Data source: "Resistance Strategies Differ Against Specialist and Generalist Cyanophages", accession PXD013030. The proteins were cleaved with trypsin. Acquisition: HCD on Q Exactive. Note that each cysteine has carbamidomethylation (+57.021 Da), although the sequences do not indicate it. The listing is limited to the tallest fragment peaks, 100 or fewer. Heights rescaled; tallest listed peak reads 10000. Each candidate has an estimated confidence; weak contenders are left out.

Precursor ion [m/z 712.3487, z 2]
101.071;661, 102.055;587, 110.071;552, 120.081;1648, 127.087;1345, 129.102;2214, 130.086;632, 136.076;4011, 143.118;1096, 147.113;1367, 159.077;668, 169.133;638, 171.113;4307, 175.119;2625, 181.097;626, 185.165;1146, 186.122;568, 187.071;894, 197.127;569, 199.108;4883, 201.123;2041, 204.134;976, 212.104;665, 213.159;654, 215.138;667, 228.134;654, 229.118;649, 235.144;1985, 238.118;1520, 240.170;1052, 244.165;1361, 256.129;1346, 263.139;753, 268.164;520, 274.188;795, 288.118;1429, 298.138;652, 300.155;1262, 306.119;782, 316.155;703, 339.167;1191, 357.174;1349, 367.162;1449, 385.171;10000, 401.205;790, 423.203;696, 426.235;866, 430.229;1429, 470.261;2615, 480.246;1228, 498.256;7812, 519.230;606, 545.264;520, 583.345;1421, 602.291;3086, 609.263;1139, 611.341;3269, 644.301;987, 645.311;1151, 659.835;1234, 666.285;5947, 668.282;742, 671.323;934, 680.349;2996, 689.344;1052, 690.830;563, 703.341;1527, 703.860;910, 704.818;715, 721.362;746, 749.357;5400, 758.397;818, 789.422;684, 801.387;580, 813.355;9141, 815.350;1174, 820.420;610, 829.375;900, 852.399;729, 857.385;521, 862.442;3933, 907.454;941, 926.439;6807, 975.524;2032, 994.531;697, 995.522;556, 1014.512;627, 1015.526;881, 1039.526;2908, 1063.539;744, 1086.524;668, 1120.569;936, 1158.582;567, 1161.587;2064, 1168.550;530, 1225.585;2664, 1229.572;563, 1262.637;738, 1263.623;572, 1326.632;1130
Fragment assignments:
mz,ion
102.055,imm(E)
120.081,imm(F)
159.077,internal TG
171.113,a2+
175.119,y1+
181.097,b2-H2O+
187.071,internal GE
199.108,b2+
228.134,a3+
238.118,b3-H2O+
256.129,b3+
288.118,internal TGE
300.155,internal GEI
357.174,a4+
367.162,b4-H2O+
385.171,b4+
401.205,internal TGEI
423.203,y3+
470.261,a5+
480.246,b5-H2O+
498.256,b5+
545.264,y5-CH4SO+
583.345,a6+
602.291,y6-CH4SO+
609.263,y5+
611.341,b6+
666.285,y6+
680.349,prec-CH4SO++
703.341,prec-H2O++
749.357,y7-CH4SO+
813.355,y7+
862.442,y8-CH4SO+
926.439,y8+
975.524,y9-CH4SO+
1039.526,y9+
1161.587,y11-CH4SO+
1225.585,y11+
1262.637,y12-CH4SO+
1326.632,y12+
Peptide matches: {"PTGEIIFGGETM[Oxidation]R": "almost certain"}
Mods: oxidation on M12; Chemical formula: C61H98N16O21S; Theoretical neutral mass: 1422.6813 Da; Matched intensity: 65%; Bond coverage: 10 of 12; Cleavage: one end was not made by the enzyme; Order not shown by the fragments: G9-E10, T11-M12